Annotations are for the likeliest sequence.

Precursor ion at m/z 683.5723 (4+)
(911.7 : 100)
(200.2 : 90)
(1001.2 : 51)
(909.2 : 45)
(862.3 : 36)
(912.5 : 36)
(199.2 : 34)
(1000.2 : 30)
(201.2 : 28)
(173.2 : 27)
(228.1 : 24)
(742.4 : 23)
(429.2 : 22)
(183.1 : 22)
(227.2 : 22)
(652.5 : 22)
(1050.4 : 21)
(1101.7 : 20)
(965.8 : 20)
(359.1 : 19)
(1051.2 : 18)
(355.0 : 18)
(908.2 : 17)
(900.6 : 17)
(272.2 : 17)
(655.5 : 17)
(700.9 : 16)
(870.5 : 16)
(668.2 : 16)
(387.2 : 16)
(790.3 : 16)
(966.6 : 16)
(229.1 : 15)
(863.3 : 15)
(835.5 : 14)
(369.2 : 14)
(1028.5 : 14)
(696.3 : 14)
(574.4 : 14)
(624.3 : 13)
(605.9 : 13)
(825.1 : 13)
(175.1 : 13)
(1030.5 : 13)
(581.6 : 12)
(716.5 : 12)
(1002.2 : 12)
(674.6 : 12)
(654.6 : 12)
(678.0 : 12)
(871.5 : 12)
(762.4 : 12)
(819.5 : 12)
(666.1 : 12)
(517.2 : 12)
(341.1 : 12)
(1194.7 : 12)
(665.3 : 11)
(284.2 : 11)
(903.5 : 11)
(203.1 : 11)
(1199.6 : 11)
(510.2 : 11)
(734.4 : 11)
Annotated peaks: 742.4 -> y(6), 870.5 -> y(7) +K, 1030.5 -> y(8) +C(cam), 909.2 -> y(14)^2, 965.8 -> y(15)^2 +I, 1001.2 -> y(16)^2 +A, 1050.4 -> y(17)^2 +V, 700.9 -> y(17)^3, 228.1 -> b(2) +NL, 200.2 -> a(2)
Peptide candidates:
- NLDSTTVAIHDEEIYC(cam)KSC(cam)YGKK - 0.99
Molecular formula: C116H183N31O41S2
Error: -1.0 ppm
Matched intensity: 25%
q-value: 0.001
Measured neutral mass: 2730.260 Da
Stretches of unproven order: N1-L2, D3-T6, H10-Y15, S18-K23

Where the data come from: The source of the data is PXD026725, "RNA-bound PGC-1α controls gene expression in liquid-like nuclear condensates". The biological material was derived from Mus musculus. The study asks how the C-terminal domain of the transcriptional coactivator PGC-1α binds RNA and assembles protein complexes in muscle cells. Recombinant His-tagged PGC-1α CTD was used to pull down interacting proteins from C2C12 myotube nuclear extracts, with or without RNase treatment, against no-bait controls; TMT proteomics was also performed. The protease here was trypsin. The fragment scans are low resolution (about ±0.5 m/z).